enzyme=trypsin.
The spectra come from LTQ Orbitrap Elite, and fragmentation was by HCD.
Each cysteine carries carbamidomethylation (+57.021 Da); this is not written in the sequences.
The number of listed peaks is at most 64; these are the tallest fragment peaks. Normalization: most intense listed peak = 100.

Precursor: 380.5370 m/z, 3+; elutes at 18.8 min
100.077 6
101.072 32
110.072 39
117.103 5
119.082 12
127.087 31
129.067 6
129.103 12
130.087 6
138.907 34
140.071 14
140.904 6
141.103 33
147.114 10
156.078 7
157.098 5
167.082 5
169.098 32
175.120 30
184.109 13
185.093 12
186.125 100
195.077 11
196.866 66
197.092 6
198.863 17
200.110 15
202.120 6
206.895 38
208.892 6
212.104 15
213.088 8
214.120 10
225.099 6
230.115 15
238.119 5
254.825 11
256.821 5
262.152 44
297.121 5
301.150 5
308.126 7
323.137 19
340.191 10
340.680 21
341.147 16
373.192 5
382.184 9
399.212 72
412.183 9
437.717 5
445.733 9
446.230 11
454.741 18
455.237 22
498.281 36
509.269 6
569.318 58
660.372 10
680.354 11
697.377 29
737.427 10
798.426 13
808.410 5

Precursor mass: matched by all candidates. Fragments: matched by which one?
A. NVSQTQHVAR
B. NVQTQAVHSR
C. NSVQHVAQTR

Candidate B: NVQTQAVHSR. The b and y ion matches total 3 for A, 9 for B and 2 for C.

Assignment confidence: 99%
Peak annotations: 175.120 y1 | 262.152 y2 | 399.212 y3 | 200.110 y3++ | 498.281 y4 | 569.318 y5 | 697.377 y6 | 798.426 y7 | 214.120 b2 | 382.184 y3-NH3 | 680.354 y6-NH3 | 340.191 y6-H2O++ | 340.680 y6-NH3++ | 454.741 y8-H2O++ | 455.237 y8-NH3++ | 197.092 b2-NH3 | 186.125 a2 | 202.120 internal QT-CO | 212.104 internal QT-H2O | 225.099 internal HS | 230.115 internal QT | 301.150 internal TQA | 101.072 imm. Q | 110.072 imm. H